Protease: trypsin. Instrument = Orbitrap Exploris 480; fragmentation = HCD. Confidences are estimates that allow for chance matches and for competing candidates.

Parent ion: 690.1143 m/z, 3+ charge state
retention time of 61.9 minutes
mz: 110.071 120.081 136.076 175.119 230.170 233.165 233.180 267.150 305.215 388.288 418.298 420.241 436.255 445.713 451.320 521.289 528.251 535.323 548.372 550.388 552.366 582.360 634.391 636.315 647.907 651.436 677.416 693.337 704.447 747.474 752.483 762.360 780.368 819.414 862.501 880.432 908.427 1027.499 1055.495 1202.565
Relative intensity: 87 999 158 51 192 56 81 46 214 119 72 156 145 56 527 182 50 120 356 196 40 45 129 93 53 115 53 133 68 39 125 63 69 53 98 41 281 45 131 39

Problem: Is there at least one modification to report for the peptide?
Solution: Yes, report a TMTpro tag on the N-terminus, a TMTpro tag on K6 and a TMTpro tag on K10.

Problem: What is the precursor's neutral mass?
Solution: Evaluating 3 × (m/z − 1.00728) gives 2067.321 Da.

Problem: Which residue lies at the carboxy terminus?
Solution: That is lysine (K).

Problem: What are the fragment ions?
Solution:
m/z 451.320: y1
m/z 548.372: y2
m/z 436.255: b1
m/z 535.323: b2
m/z 634.391: b3
m/z 747.474: b4
m/z 862.501: b5
m/z 647.907: b6 2+
m/z 704.447: b7 2+
m/z 752.483: b8-NH3 2+
m/z 305.215: whole tag

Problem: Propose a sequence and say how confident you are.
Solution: [+304.2071]-MVVLDK[+304.2071]LLPK[+304.2071] 0.99

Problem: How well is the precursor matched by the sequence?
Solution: A theoretical m/z of 690.1177 puts the error at -4.9 ppm.

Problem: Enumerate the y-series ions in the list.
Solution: y1 and y2.

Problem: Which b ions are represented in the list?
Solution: b1, b2, b3, b4, b5, b6 and b7.

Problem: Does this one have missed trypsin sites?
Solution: 1 left uncut: after K6.